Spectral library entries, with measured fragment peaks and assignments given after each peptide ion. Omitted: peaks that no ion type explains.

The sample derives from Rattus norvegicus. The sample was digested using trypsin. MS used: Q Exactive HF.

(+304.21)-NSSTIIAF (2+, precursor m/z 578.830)
- 120.081 [121] "imm(F)"
- 157.134 [50] "internal IA-CO"
- 166.086 [238] "y(1)"
- 185.128 [60] "internal IA"
- 199.181 [16] "internal II-CO"
- 227.175 [13] "internal II"
- 237.123 [127] "y(2)"
- 305.215 [14] "tag ion"
- 419.257 [67] "b(1)"
- 506.289 [72] "b(2)"
- 565.327 [15] "a(3)"
- 575.311 [91] "b(3)-H2O"
- 593.322 [129] "b(3)"
- 666.375 [94] "a(4)"
- 676.359 [702] "b(4)-H2O"
- 694.369 [999] "b(4)"
- 779.458 [171] "a(5)"
- 789.442 [192] "b(5)-H2O"
- 807.453 [679] "b(5)"
- 892.542 [11] "a(6)"
- 920.537 [55] "b(6)"
Estimated confidence: very strong

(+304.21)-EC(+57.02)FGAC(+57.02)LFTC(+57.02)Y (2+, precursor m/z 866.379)
- 120.081 [481] "imm(F)"
- 136.076 [193] "imm(Y)"
- 234.091 [84] "internal TC(+57.02)-CO"
- 246.127 [79] "internal C(+57.02)L-CO"
- 249.124 [60] "internal FT"
- 262.086 [326] "internal TC(+57.02)"
- 274.122 [59] "internal C(+57.02)L"
- 305.215 [83] "tag ion"
- 324.101 [144] "y(2)-H2O"
- 342.112 [422] "y(2)"
- 434.257 [172] "b(1)"
- 443.160 [80] "y(3)"
- 594.288 [259] "b(2)"
- 713.362 [90] "a(3)"
- 741.357 [358] "b(3)"
- 798.378 [731] "b(4)"
- 841.420 [158] "a(5)"
- 869.415 [979] "b(5)"
- 1001.451 [289] "a(6)"
- 1029.446 [999] "b(6)"
- 1261.604 [85] "a(8)"
- 1289.599 [129] "b(8)"
Estimated confidence: very strong

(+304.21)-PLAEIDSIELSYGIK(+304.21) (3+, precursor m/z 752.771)
- 136.076 [226] "imm(Y)"
- 173.129 [56] "internal SI-CO"
- 201.123 [58] "internal SI"
- 215.139 [37] "internal EI-CO"
- 225.123 [46] "internal EI-H2O"
- 229.118 [65] "internal ID"
- 243.134 [67] "internal EI"
- 298.141 [123] "internal IDS-H2O"
- 305.215 [81] "tag ion"
- 312.156 [56] "internal SIE-H2O"
- 316.151 [34] "internal IDS"
- 330.166 [42] "internal SIE"
- 358.161 [38] "internal EID"
- 451.320 [739] "y(1)"
- 515.352 [147] "b(2)"
- 564.404 [235] "y(2)"
- 586.389 [295] "b(3)"
- 621.426 [678] "y(3)"
- 715.432 [999] "b(4)"
- 784.489 [296] "y(4)"
- 800.518 [34] "a(5)"
- 828.516 [468] "b(5)"
- 853.510 [33] "y(5)-H2O"
- 871.521 [296] "y(5)"
- 943.543 [383] "b(6)"
- 984.606 [82] "y(6)"
- 1002.580 [50] "a(7)"
- 1012.564 [781] "b(7)-H2O"
- 1030.575 [623] "b(7)"
- 1113.648 [45] "y(7)"
- 1125.649 [242] "b(8)-H2O"
- 1143.660 [119] "b(8)"
- 1272.703 [211] "b(9)"
- 1454.810 [55] "b(11)-H2O"
Estimated confidence: very strong

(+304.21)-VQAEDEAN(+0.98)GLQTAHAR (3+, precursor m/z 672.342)
- 110.071 [114] "imm(H)"
- 155.081 [32] "internal TA-H2O"
- 173.092 [35] "internal TA"
- 175.119 [180] "y(1)"
- 183.076 [41] "internal AE-H2O"
- 201.087 [97] "internal AE"
- 209.103 [46] "internal AH"
- 217.082 [63] "internal ED-CO"
- 227.066 [83] "internal ED-H2O"
- 244.093 [46] "internal AN(+0.98)G"
- 245.077 [299] "internal ED"
- 246.156 [145] "y(2)"
- 298.103 [74] "internal AED-H2O"
- 305.214 [85] "tag ion"
- 316.114 [175] "internal AED"
- 333.178 [65] "y(6)-H2O^2+"
- 366.189 [64] "y(3)-NH3"
- 376.288 [104] "a(1)"
- 383.215 [176] "y(3)"
- 404.283 [591] "b(1)"
- 454.252 [226] "y(4)"
- 504.346 [50] "a(2)"
- 532.341 [962] "b(2)"
- 538.272 [40] "y(5)-NH3"
- 555.300 [536] "y(5)"
- 575.383 [65] "a(3)"
- 586.352 [73] "b(3)-NH3"
- 603.379 [790] "b(3)"
- 665.348 [62] "y(6)-H2O"
- 683.359 [799] "y(6)"
- 704.426 [64] "a(4)"
- 715.395 [51] "b(4)-NH3"
- 732.421 [630] "b(4)"
- 796.442 [213] "y(7)"
- 830.423 [39] "b(5)-NH3"
- 836.437 [105] "y(8)-NH3"
- 847.448 [872] "b(5)"
- 853.464 [999] "y(8)"
- 948.496 [61] "a(6)"
- 951.467 [116] "y(9)-NH3"
- 958.478 [36] "b(6)-H2O"
- 968.491 [765] "y(9)"
- 976.491 [340] "b(6)"
- 1021.509 [72] "y(10)-H2O"
- 1039.528 [419] "y(10)"
- 1047.527 [93] "b(7)"
- 1144.544 [34] "b(8)-H2O"
- 1150.559 [73] "y(11)-H2O"
- 1162.554 [153] "b(8)"
- 1168.571 [137] "y(11)"
- 1201.563 [58] "b(9)-H2O"
- 1219.576 [239] "b(9)"
- 1283.598 [161] "y(12)"
- 1332.662 [48] "b(10)"
- 1412.639 [38] "y(13)"
Estimated confidence: very strong

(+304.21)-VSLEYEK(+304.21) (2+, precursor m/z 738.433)
- 305.214 [119] "tag ion"
- 330.166 [10] "internal SLE"
- 376.288 [111] "a(1)"
- 404.283 [234] "b(1)"
- 451.320 [166] "y(1)"
- 473.305 [12] "b(2)-H2O"
- 491.315 [106] "b(2)"
- 562.351 [11] "y(2)-H2O"
- 576.404 [28] "a(3)"
- 580.363 [99] "y(2)"
- 586.388 [21] "b(3)-H2O"
- 604.399 [93] "b(3)"
- 705.447 [29] "a(4)"
- 729.429 [28] "precursor-H2O^2+"
- 733.442 [219] "b(4)"
- 743.426 [169] "y(3)"
- 854.458 [16] "y(4)-H2O"
- 868.509 [35] "a(5)"
- 872.468 [109] "y(4)"
- 896.505 [117] "b(5)"
- 985.553 [66] "y(5)"
- 997.554 [21] "a(6)"
- 1025.547 [144] "b(6)"
- 1054.575 [13] "y(6)-H2O"
- 1072.585 [240] "y(6)"
- 1475.861 [999] "precursor"
Estimated confidence: very strong

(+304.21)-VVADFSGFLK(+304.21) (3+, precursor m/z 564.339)
- 120.081 [999] "imm(F)"
- 177.102 [46] "internal GF-CO"
- 187.071 [23] "internal AD"
- 205.097 [12] "internal GF"
- 217.097 [35] "internal FS-H2O"
- 235.108 [25] "internal FS"
- 274.119 [15] "internal FSG-H2O"
- 286.139 [16] "internal VAD"
- 292.129 [17] "internal FSG"
- 305.214 [75] "tag ion"
- 376.288 [29] "a(1)"
- 404.283 [150] "b(1)"
- 451.320 [613] "y(1)"
- 503.351 [175] "b(2)"
- 546.393 [23] "a(3)"
- 574.388 [155] "b(3)"
- 689.415 [654] "b(4)"
- 711.472 [53] "y(3)"
- 768.494 [79] "y(4)"
- 808.489 [27] "a(5)"
- 836.483 [99] "b(5)"
- 855.528 [32] "y(5)"
- 895.520 [11] "a(6)"
- 905.504 [51] "b(6)-H2O"
- 923.515 [74] "b(6)"
- 962.526 [91] "b(7)-H2O"
- 980.537 [219] "b(7)"
- 1099.610 [21] "y(7)-H2O"
- 1127.604 [22] "b(8)"
Estimated confidence: very strong